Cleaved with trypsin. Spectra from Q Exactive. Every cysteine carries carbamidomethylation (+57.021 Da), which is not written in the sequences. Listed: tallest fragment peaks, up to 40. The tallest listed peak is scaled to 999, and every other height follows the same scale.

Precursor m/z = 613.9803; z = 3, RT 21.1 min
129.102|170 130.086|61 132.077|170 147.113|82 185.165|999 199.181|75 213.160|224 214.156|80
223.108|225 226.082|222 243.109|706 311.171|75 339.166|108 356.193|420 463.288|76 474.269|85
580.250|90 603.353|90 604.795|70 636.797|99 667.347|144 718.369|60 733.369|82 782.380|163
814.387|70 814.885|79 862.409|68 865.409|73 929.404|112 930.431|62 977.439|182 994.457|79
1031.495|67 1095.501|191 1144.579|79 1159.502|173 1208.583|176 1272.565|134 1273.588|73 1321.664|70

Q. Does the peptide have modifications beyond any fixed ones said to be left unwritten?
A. Yes. Modification list: oxidation on M9 and oxidation on M12.

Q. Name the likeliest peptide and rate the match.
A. VINQILTEM(+15.99)DGM(+15.99)STKK
Probability: 0.99

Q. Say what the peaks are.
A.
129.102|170 [y(1)-H2O+] 130.086|61 [y(1)-NH3+] 132.077|170 [unknown] 147.113|82 [y(1)+] 185.165|999 [a(2)+] 199.181|75 [unknown] 213.160|224 [b(2)+] 214.156|80 [unknown]
223.108|225 [unknown] 226.082|222 [unknown] 243.109|706 [unknown] 311.171|75 [unknown] 339.166|108 [unknown] 356.193|420 [internal-INQ] 463.288|76 [y(4)+] 474.269|85 [unknown]
580.250|90 [y(10)++] 603.353|90 [unknown] 604.795|70 [y(11)-CH4SO++] 636.797|99 [y(11)++] 667.347|144 [y(6)+] 718.369|60 [y(7)-CH4SO+] 733.369|82 [unknown] 782.380|163 [y(7)+]
814.387|70 [y(14)++] 814.885|79 [y(14)++ iso1] 862.409|68 [y(15)-NH3++] 865.409|73 [y(8)-CH4SO+] 929.404|112 [y(8)+] 930.431|62 [unknown] 977.439|182 [unknown] 994.457|79 [y(9)-CH4SO+]
1031.495|67 [unknown] 1095.501|191 [y(10)-CH4SO+] 1144.579|79 [unknown] 1159.502|173 [y(10)+] 1208.583|176 [y(11)-CH4SO+] 1272.565|134 [y(11)+] 1273.588|73 [unknown] 1321.664|70 [y(12)-CH4SO+]